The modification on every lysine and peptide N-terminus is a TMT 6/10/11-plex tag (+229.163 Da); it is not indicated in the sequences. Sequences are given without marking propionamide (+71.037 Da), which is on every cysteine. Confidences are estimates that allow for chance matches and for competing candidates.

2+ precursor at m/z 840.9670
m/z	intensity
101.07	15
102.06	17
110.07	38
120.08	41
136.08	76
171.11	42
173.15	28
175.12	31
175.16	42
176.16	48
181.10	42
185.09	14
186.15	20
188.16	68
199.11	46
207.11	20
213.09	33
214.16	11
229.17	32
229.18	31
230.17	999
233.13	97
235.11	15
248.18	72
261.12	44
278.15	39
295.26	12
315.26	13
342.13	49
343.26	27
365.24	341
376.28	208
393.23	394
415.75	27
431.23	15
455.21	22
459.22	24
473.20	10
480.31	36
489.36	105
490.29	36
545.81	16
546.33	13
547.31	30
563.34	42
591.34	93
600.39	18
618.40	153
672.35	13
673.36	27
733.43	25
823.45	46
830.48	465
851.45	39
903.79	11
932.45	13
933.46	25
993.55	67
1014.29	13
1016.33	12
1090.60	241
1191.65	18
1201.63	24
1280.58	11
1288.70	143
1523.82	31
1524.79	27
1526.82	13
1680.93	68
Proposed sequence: YPTPYPDELK (99%)
Modified residues: only the fixed ones
Chemical formula: C74[13C]8H123N13[15N]2O22
Precursor error: +1.1 ppm
Share of listed intensity explained: 81%
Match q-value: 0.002
Source protein: Erbin (Erbin, Q80TH2)
Protein's organism: Mus musculus
Residues the ladder does not order: none
Assigned peaks: whole tag at 230.17, y5 at 830.48, b1 at 393.23, a1 at 365.24, y7 at 1090.60, y1 at 376.28, y3 at 618.40, y9 at 1288.70, y2 at 489.36, PY-CO internal at 233.13, b3 at 591.34, Imm-Y at 136.08, prec at 1680.93, y6 at 993.55, PDE internal at 342.13, a5 at 823.45, PT internal at 199.11, PY internal at 261.12, a3 at 563.34, PT-CO internal at 171.11, PT-H2O internal at 181.10, b5 at 851.45, b2 at 490.29, PD internal at 213.09, y5²⁺ at 415.75, y4 at 733.43, PTPY internal at 459.22, PDEL internal at 455.21, y3-H2O at 600.39, y8 at 1191.65, Imm-E at 102.06, PD-CO internal at 185.09, PYPD internal at 473.20

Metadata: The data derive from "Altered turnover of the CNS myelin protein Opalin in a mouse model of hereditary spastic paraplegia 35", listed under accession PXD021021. The biological source of the sample is Mus musculus. The digesting enzyme was trypsin. Run on LTQ Orbitrap Velos. These are deconvoluted peaks, so an ion of higher charge, the precursor included, can appear at its 1+ m/z.